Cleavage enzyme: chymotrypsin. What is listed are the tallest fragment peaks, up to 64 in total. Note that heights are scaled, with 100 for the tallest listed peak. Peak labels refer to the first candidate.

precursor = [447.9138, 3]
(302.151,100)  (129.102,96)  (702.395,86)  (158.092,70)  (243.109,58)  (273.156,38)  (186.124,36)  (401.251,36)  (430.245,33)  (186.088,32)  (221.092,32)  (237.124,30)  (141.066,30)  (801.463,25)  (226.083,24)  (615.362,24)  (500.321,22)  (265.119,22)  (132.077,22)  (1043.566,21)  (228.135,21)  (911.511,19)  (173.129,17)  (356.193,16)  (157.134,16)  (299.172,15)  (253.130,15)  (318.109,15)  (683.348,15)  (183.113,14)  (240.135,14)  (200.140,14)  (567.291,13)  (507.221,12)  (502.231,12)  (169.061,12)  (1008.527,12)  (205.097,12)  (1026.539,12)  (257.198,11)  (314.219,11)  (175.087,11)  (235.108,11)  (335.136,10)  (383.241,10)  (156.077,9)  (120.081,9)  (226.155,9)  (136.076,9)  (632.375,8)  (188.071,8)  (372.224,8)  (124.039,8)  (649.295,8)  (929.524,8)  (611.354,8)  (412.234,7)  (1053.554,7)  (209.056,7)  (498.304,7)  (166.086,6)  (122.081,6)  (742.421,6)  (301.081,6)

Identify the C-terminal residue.
It is tryptophan (W).

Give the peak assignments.
302.151 = y2, 702.395 = y6, 158.092 = a2, 273.156 = int(SGK), 401.251 = int(SGKK), 430.245 = y3, 186.088 = b2, 801.463 = y7, 615.362 = y5, 1043.566 = y9, 911.511 = y8-H2O, 356.193 = int(INQ), 299.172 = b3, 169.061 = b2-NH3, 205.097 = y1, 1026.539 = y9-NH3, 314.219 = int(GKK), 372.224 = int(VSGK), 929.524 = y8, 412.234 = y3-H2O

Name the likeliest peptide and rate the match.
NAINQVSGKKPW (prob. 99%)